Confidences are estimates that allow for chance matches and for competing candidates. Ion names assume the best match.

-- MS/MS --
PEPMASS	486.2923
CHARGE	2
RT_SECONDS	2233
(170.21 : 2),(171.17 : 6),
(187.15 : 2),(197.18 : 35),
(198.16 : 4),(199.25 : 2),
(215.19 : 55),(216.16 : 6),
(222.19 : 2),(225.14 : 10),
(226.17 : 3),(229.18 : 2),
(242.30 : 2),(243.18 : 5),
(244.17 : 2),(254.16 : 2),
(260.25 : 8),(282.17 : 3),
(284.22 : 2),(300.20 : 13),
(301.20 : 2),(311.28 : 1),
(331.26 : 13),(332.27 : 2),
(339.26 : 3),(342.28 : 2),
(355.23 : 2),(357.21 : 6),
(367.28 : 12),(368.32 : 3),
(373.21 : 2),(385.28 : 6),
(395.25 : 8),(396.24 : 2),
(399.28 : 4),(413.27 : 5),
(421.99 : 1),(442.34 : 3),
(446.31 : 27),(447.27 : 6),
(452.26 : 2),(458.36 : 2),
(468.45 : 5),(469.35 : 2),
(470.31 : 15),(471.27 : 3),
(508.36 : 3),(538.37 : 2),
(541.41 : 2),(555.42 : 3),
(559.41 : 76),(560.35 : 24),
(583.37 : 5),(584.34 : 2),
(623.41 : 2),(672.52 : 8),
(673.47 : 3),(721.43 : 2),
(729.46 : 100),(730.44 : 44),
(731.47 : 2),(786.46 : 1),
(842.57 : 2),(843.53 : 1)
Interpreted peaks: 260.25 is y2 +IK, 331.26 is y3 +A, 446.31 is y4 +D, 559.41 is y5 +L, 672.52 is y6 +L, 729.46 is y7 +G, 842.57 is y8 +I, 300.20 is b3 +EIG, 413.27 is b4 +L, 242.30 is y2-H2O, 225.14 is b2-H2O, 282.17 is b3-H2O, 395.25 is b4-H2O, 508.36 is b5-H2O, 623.41 is b6-H2O, 215.19 is a2, 385.28 is a4, 396.24 is b4-H2O iso1, 447.27 is y4 iso1, 560.35 is y5 iso1, 673.47 is y6 iso1, 730.44 is y7 iso1, 843.53 is y8 iso1
Shortlist:
#1 EIGLLDAIK | near certain
Theoretical neutral mass: 970.5699 Da | Share of listed intensity explained: 72% | Bonds covered: 7 of 8 | Order not shown by the fragments: I8-K9

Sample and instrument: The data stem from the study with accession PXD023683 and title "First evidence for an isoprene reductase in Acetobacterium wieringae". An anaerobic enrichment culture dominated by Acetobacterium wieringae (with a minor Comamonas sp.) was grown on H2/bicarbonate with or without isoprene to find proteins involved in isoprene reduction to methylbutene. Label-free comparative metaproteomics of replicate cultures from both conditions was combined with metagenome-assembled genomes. Recorded for this sample: organism: enrichment culture (Acetobacterium wieringae and Comamonas sp.); material: cells; medium: H2/bicarbonate minimal medium; treatment: no isoprene; time: 10 days. The peptides come from proteins digested with trypsin. Spectra were recorded on Orbitrap Fusion Lumos using HCD fragmentation. Fragment m/z values are accurate only to about 0.5.